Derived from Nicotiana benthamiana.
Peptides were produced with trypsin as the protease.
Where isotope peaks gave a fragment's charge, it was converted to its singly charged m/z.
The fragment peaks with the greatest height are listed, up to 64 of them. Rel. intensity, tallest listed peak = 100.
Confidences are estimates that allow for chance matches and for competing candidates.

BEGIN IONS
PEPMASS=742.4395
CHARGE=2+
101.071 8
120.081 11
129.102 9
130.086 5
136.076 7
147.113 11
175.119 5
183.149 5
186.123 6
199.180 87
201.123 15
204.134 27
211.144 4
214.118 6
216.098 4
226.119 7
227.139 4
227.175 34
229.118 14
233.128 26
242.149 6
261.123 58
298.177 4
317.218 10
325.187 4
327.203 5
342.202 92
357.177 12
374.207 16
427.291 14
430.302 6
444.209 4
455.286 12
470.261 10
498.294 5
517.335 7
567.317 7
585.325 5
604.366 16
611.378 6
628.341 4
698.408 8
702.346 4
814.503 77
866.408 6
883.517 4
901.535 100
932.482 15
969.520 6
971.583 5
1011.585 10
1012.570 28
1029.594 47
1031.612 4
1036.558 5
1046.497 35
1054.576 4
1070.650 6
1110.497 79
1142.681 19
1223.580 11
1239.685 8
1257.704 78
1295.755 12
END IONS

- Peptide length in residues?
  Residues: 14.

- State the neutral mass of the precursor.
  1482.864 Da = 2 × (m/z − 1.00728).

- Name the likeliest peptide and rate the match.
  #1 LIDLQSPISSLIGK	99%

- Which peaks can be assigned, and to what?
  101.071 → imm. Q
129.102 → y1-18
130.086 → y1-17
147.113 → y1
183.149 → internal-PI-28
186.123 → y2-18
199.180 → a2
201.123 → internal-IS
204.134 → y2
211.144 → internal-PI
216.098 → internal-QS
227.175 → b2
229.118 → internal-ID
242.149 → internal-LQ
298.177 → internal-SPI
317.218 → y3
342.202 → b3
357.177 → internal-DLQ
427.291 → a4
430.302 → y4
444.209 → internal-DLQS
455.286 → b4
470.261 → internal-IDLQ
498.294 → internal-PISSL
517.335 → y5
604.366 → y6
611.378 → internal-PISSLI
814.503 → y8
883.517 → y9-18
901.535 → y9
1011.585 → y10-18
1012.570 → y10-17
1029.594 → y10
1036.558 → b10-18
1054.576 → b10
1142.681 → y11
1239.685 → y12-18
1257.704 → y12

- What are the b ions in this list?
  b2, b3, b4 and b10.

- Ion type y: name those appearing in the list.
  y1, y2, y3, y4, y5, y6, y8, y9, y10, y11 and y12.

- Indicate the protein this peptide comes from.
  Uncharacterized protein LOC104232675 (LOC104232675, A0A1U7WWE1, Nicotiana sylvestris), residues 328 to 341; number of other genes with the same peptide: 2.